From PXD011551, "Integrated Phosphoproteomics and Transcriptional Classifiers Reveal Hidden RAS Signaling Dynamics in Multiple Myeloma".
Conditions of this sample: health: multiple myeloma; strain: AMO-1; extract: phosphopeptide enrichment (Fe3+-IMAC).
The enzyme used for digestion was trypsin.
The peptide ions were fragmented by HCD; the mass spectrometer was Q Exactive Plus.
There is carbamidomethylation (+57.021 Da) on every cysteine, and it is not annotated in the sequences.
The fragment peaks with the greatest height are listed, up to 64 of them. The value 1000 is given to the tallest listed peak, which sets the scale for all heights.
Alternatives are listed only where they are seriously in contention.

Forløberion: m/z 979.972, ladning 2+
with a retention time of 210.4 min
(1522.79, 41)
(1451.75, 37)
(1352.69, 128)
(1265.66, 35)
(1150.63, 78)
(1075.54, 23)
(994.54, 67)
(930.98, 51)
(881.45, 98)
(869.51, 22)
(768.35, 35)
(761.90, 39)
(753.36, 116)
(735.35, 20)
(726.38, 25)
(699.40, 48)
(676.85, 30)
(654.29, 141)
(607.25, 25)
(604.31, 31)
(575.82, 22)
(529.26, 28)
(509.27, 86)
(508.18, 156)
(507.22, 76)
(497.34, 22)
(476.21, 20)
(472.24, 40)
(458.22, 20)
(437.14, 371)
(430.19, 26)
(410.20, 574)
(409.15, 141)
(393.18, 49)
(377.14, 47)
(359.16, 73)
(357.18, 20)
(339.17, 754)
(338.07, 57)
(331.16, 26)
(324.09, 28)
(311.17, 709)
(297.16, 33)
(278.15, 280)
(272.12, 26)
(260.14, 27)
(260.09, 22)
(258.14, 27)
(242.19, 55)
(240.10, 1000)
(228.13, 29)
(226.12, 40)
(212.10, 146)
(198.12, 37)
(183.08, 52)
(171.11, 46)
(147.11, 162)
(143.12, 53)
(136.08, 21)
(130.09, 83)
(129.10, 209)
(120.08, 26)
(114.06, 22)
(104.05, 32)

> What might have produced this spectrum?
(ac)-AS(ph)GVAVSDGVIKVFNDMK
Posterior probability: 0.99

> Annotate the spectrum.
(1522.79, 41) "y14"
(1451.75, 37) "y13"
(1352.69, 128) "y12"
(1265.66, 35) "y11"
(1150.63, 78) "y10"
(1075.54, 23) "unassigned"
(994.54, 67) "y8"
(930.98, 51) "precursor-H3PO4²⁺"
(881.45, 98) "y7"
(869.51, 22) "unassigned"
(768.35, 35) "b9-H3PO4"
(761.90, 39) "y14²⁺"
(753.36, 116) "y6"
(735.35, 20) "y6-H2O"
(726.38, 25) "y13²⁺"
(699.40, 48) "unassigned"
(676.85, 30) "y12²⁺"
(654.29, 141) "y5"
(607.25, 25) "b6"
(604.31, 31) "unassigned"
(575.82, 22) "y10²⁺"
(529.26, 28) "unassigned"
(509.27, 86) "b6-H3PO4"
(508.18, 156) "b5"
(507.22, 76) "y4"
(497.34, 22) "unassigned"
(476.21, 20) "internal VFND"
(472.24, 40) "unassigned"
(458.22, 20) "unassigned"
(437.14, 371) "b4"
(430.19, 26) "unassigned"
(410.20, 574) "b5-H3PO4"
(409.15, 141) "a4"
(393.18, 49) "y3"
(377.14, 47) "internal FND"
(359.16, 73) "internal VSDG"
(357.18, 20) "unassigned"
(339.17, 754) "b4-H3PO4"
(338.07, 57) "b3"
(331.16, 26) "unassigned"
(324.09, 28) "internal S(ph)GV"
(311.17, 709) "unassigned"
(297.16, 33) "unassigned"
(278.15, 280) "y2"
(272.12, 26) "internal DGV"
(260.14, 27) "y2-H2O"
(260.09, 22) "internal SDG"
(258.14, 27) "internal AVS"
(242.19, 55) "internal IK"
(240.10, 1000) "b3-H3PO4"
(228.13, 29) "internal GVA"
(226.12, 40) "unassigned"
(212.10, 146) "unassigned"
(198.12, 37) "unassigned"
(183.08, 52) "b2-H3PO4"
(171.11, 46) "internal VA"
(147.11, 162) "y1"
(143.12, 53) "internal VA-CO"
(136.08, 21) "unassigned"
(130.09, 83) "y1-NH3"
(129.10, 209) "y1-H2O"
(120.08, 26) "Imm-F"
(114.06, 22) "b1"
(104.05, 32) "Imm-M"